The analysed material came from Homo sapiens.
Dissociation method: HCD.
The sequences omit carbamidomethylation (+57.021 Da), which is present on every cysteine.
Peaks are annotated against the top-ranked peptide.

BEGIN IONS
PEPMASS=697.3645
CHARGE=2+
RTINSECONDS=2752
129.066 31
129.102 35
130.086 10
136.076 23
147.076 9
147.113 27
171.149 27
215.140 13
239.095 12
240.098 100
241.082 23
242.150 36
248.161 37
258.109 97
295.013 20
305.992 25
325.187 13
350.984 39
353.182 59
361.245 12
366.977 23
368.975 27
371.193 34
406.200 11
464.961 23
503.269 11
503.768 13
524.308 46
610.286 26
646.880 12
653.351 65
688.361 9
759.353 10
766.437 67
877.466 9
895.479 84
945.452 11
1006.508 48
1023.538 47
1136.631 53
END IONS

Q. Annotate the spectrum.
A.
  147.11 y(1) +K
  248.16 y(2) +T
  361.25 y(3) +L
  524.31 y(4) +Y
  653.35 y(5) +E
  766.44 y(6) +I
  895.48 y(7) +E
  1023.54 y(8) +Q
  1136.63 y(9) +L
  258.11 b(2) +EQ
  371.19 b(3) +L
  129.10 y(1)-H2O
  130.09 y(1)-NH3
  877.47 y(7)-H2O
  1006.51 y(8)-NH3
  503.27 y(8)-H2O 2+
  240.10 b(2)-H2O
  241.08 b(2)-NH3
  353.18 b(3)-H2O
  610.29 b(5)-H2O
  688.36 parent-H2O 2+
  215.14 internal LT
  242.15 internal QL
  406.20 internal IEY
  136.08 immonium Y
  503.77 y(8)-H2O 2+ 13C

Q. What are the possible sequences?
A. EQLQEIEYLTK
Estimated probability: 99%

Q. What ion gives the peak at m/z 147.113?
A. Identity of m/z 147.113: y(1) - the last residue (K), charge 1+.

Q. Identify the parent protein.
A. Cerebellar degeneration-related protein 2 (CDR2, Q01850), residues 58 to 68.

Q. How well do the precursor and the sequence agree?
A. theoretical_mz=697.3641; error=+0.6 ppm.

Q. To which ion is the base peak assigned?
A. The ion at m/z 240.098 is b(2)-H2O, corresponding to the first 2 residues (EQ), charge 1+ after loss of water.